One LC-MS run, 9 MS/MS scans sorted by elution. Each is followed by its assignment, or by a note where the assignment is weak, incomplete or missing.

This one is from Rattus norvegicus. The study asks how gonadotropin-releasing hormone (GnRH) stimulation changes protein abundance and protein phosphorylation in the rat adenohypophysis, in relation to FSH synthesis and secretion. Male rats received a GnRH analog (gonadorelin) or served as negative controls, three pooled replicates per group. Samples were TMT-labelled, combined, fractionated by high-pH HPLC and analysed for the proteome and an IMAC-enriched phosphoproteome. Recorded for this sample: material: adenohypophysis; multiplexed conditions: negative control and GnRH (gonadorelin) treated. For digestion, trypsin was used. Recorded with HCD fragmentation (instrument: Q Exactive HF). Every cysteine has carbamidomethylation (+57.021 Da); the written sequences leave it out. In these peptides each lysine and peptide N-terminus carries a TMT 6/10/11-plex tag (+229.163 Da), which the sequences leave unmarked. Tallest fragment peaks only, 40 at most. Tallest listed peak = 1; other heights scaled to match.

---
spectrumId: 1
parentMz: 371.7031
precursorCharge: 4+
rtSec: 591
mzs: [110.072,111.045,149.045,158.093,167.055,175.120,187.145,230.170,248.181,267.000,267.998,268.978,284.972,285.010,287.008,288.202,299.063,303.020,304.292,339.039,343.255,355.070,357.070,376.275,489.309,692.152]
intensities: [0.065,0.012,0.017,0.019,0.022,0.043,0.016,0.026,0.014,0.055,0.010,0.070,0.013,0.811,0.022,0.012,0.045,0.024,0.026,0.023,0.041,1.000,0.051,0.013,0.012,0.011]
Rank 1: unassigned

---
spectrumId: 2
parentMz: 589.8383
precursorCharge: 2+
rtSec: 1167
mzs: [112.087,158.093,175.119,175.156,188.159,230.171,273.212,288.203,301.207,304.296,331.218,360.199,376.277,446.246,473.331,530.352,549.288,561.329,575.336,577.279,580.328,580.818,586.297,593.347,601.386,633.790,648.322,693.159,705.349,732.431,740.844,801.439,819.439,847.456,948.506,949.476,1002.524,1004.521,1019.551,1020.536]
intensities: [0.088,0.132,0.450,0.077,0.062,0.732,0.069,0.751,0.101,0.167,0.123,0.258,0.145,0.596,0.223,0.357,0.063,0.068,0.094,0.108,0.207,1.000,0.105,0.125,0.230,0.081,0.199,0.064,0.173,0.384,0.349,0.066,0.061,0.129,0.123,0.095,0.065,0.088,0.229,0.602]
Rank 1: not identified

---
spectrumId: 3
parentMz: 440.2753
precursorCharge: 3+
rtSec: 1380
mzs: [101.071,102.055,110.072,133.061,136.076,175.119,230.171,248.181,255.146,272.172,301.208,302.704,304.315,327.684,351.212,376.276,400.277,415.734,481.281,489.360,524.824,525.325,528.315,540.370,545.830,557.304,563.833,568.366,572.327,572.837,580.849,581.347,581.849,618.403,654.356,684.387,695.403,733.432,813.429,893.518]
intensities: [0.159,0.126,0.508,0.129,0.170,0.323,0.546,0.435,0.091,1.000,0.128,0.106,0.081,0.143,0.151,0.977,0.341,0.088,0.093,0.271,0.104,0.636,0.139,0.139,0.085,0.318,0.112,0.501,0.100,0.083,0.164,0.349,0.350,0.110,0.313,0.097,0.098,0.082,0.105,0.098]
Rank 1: SIRDEIK - 80%; alternatively something unlisted - 20%
Matched peaks:
ion	m/z
imm(E)	102.055
cleaved tag	230.171
b4++	351.212
y1	376.276
b5++	415.734
y2	489.360
y3	618.403
b4-NH3	684.387
y4	733.432
b5-NH3	813.429

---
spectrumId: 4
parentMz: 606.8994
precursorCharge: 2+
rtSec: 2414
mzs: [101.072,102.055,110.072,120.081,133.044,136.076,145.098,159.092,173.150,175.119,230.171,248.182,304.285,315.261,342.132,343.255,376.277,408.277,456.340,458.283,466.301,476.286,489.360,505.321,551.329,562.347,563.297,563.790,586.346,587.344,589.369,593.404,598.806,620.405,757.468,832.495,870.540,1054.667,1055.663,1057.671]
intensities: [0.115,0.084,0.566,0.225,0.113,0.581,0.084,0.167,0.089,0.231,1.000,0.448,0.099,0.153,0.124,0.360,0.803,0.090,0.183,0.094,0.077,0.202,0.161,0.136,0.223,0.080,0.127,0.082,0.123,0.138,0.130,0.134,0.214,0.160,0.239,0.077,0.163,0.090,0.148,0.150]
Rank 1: none found

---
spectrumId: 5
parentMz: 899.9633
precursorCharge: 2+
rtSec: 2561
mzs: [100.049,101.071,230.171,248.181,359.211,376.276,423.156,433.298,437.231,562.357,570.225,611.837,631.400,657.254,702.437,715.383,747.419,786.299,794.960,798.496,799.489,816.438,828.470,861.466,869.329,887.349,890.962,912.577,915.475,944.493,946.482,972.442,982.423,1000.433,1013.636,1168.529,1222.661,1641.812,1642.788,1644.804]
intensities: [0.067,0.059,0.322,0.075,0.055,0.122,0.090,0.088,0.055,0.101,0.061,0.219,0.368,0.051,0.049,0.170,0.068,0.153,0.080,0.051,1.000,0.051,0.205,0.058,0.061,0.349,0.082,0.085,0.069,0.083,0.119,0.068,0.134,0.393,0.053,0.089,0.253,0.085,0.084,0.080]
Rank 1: unassigned

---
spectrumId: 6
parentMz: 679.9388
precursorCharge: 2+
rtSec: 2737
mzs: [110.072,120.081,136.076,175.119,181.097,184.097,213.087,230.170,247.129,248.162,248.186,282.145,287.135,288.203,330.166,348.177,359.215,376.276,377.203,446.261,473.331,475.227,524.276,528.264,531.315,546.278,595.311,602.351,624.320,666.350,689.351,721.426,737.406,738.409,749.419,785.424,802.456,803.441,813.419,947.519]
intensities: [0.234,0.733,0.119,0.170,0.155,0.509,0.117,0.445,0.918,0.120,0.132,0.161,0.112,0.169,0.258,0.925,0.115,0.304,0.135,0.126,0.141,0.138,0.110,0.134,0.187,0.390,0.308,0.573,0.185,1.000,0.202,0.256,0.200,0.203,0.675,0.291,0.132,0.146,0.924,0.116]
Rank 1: no confident match

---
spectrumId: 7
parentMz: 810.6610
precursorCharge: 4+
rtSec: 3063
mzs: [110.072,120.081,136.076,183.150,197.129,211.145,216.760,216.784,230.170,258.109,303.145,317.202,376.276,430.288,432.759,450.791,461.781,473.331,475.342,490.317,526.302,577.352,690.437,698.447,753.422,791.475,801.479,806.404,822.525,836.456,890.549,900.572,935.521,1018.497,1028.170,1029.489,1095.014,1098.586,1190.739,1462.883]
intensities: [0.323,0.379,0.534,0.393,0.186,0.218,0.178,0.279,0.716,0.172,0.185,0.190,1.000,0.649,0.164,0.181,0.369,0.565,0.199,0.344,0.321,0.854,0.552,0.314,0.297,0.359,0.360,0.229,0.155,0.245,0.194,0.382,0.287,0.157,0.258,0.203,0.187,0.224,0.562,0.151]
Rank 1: no peptide assigned

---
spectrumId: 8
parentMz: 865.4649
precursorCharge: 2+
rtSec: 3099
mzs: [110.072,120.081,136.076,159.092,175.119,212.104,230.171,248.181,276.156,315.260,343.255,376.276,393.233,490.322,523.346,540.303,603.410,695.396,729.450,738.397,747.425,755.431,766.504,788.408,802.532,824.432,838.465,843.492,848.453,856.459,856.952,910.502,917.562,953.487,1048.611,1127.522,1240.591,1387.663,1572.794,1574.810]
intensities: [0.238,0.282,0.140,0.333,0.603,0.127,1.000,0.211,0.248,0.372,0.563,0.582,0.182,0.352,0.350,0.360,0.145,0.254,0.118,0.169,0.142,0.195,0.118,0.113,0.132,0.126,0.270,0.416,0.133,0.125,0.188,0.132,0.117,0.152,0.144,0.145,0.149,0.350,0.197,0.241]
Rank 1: not identified

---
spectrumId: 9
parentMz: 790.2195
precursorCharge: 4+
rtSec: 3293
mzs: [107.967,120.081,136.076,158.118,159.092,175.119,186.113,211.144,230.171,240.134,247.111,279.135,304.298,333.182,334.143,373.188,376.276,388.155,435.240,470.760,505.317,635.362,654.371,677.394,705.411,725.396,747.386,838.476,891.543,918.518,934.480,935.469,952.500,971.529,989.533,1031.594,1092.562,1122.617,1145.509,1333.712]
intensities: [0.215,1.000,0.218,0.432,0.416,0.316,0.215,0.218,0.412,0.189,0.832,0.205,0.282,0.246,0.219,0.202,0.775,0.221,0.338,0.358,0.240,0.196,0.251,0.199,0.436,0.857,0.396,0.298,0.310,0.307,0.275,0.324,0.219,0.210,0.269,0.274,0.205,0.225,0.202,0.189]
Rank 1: no confident match